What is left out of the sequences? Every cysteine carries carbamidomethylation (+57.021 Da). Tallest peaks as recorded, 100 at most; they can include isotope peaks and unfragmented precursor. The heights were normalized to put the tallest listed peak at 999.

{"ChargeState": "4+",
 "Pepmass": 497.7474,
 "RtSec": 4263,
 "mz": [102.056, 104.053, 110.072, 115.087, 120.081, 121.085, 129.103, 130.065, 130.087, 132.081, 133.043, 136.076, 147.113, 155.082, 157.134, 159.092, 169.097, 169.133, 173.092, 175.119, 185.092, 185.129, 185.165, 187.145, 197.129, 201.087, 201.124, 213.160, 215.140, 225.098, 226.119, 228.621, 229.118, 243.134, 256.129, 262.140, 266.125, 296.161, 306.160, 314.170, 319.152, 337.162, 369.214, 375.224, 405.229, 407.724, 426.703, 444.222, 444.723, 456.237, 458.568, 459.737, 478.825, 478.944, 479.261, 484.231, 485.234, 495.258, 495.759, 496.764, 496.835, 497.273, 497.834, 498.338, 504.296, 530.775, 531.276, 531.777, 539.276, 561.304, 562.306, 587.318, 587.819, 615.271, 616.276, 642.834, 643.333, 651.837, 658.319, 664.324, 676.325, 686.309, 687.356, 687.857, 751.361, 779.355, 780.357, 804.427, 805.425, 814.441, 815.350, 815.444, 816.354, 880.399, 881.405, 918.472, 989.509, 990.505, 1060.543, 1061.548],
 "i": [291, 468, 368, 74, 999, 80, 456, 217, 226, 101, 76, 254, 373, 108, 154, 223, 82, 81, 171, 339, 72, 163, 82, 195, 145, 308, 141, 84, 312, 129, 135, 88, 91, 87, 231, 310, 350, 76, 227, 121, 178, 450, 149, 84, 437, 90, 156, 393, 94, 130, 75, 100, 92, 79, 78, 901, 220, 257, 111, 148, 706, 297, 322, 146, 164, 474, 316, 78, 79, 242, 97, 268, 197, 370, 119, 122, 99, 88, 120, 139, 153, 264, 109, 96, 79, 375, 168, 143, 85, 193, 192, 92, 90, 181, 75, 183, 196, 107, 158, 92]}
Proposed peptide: HQAFMAELAANKDWLDK, very strong
Mods: none
Molecular formula: C89H134N24O26S
Monoisotopic mass: 1986.9622 Da
Backbone bonds with an ion: 15 of 16
Measured neutral mass: 1986.960 Da
Identified fragments:
102.056,imm(E)
104.053,imm(M)
110.072,imm(H)
120.081,imm(F)
121.085,imm(F) isotope
129.103,y1-H2O
130.087,y1-NH3
147.113,y1
157.134,LA-CO internal
159.092,imm(W)
173.092,AE-CO internal
185.129,LA internal
201.087,AE internal
201.124,LD-CO internal
215.140,EL-CO internal
229.118,LD internal
243.134,EL internal
262.140,y2
266.125,b2
296.161,AEL-H2O internal
314.170,AEL internal
319.152,b3-H2O
337.162,b3
375.224,y3
456.237,a4
459.737,y7^2+
484.231,b4
485.234,b4 isotope
495.258,y8^2+
495.759,y8^2+ isotope
530.775,y9^2+
531.276,y9^2+ isotope
531.777,y9^2+ 2nd isotope
561.304,y4
562.306,y4 isotope
587.318,y10^2+
587.819,y10^2+ isotope
615.271,b5
616.276,b5 isotope
642.834,y11-H2O^2+
643.333,y11-H2O^2+ isotope
651.837,y11^2+
658.319,y5-H2O
676.325,y5
686.309,b6
687.356,y12^2+
687.857,y12^2+ isotope
804.427,y6
805.425,y6 isotope
815.350,b7
816.354,b7 isotope
918.472,y7
989.509,y8
990.505,y8 isotope
1060.543,y9
1061.548,y9 isotope

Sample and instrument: The sample comes from Homo sapiens. Sample conditions: material: kidney tissue; method: LC-MS/MS, Q Exactive HF. Proteins were digested with trypsin. Method used for fragmentation: HCD.